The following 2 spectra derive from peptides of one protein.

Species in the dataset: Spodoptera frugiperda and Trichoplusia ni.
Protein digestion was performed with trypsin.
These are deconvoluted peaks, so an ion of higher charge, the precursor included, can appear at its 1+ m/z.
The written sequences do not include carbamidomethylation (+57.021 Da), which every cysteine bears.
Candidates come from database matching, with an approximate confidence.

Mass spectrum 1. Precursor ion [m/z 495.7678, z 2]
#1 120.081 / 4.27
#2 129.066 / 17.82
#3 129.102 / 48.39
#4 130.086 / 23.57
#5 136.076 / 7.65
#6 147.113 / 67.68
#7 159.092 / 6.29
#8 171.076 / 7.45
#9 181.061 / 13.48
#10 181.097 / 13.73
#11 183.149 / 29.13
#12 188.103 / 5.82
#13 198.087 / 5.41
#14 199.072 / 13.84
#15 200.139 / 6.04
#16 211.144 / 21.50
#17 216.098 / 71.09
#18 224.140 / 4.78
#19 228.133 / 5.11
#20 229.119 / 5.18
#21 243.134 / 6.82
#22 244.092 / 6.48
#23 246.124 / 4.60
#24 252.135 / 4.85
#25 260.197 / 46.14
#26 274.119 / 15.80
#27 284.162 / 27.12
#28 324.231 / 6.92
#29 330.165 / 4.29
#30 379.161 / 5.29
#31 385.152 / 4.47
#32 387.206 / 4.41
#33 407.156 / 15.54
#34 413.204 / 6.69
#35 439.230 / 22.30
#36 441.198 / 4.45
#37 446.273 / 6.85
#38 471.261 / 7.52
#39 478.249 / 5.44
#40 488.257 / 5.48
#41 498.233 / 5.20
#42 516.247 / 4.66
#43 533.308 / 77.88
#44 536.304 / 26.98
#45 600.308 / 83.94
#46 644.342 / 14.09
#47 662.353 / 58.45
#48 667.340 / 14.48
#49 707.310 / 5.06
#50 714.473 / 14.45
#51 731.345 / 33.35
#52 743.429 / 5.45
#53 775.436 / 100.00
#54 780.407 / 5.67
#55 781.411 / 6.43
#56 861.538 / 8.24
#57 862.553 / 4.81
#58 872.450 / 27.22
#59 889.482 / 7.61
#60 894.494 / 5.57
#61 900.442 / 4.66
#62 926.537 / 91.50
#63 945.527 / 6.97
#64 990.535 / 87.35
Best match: TNLESWLK
Match confidence: 99%
Peak identities: 129.10 -> y1-H2O, 130.09 -> y1-NH3, 147.11 -> y1, 159.09 -> imm W, 188.10 -> a2, 198.09 -> b2-H2O, 199.07 -> b2-NH3, 200.14 -> internal NL-CO, 216.10 -> b2, 228.13 -> internal NL, 243.13 -> internal LE, 246.12 -> internal SW-CO, 260.20 -> y2, 274.12 -> internal SW, 330.17 -> internal LES, 387.21 -> internal SWL, 441.20 -> b4-NH3, 446.27 -> y3, 516.25 -> internal LESW, 533.31 -> y4, 644.34 -> y5-H2O, 662.35 -> y5, 731.35 -> b6, 775.44 -> y6, 872.45 -> y7-NH3, 889.48 -> y7

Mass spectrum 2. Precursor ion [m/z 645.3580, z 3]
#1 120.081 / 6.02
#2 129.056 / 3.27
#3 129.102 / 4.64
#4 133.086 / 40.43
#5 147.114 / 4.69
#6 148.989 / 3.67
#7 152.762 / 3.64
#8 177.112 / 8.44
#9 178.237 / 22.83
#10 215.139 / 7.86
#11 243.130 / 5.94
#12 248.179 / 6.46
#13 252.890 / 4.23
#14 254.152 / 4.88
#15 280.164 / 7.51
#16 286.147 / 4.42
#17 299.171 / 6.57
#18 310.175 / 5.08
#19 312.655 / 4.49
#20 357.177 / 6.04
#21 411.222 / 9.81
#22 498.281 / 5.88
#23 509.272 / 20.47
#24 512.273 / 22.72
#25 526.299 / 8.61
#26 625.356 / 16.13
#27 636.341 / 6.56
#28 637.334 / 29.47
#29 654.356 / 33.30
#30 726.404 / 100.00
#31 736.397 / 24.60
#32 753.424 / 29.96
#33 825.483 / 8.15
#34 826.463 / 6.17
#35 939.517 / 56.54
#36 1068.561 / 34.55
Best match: QAVNLAGVLENVTLTTYK
Match confidence: 99%
Peak identities: 129.10 -> y1-H2O, 147.11 -> y1, 215.14 -> internal TL, 299.17 -> b3, 310.18 -> y2, 357.18 -> internal LEN, 411.22 -> y3, 509.27 -> b5-NH3, 512.27 -> y4, 526.30 -> b5, 625.36 -> y5, 636.34 -> b7-H2O, 637.33 -> b7-NH3, 654.36 -> b7, 726.40 -> y6, 736.40 -> b8-NH3, 753.42 -> b8, 825.48 -> y7, 939.52 -> y8, 1068.56 -> y9

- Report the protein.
  Guanine nucleotide-binding protein-like 3 homolog (LOC113502427, A0A7E5WGH2, Trichoplusia ni).

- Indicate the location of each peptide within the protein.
  TNLESWLK (196-203), QAVNLAGVLENVTLTTYK (548-565).

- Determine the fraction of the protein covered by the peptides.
  5% of the sequence (26 out of 577 residues).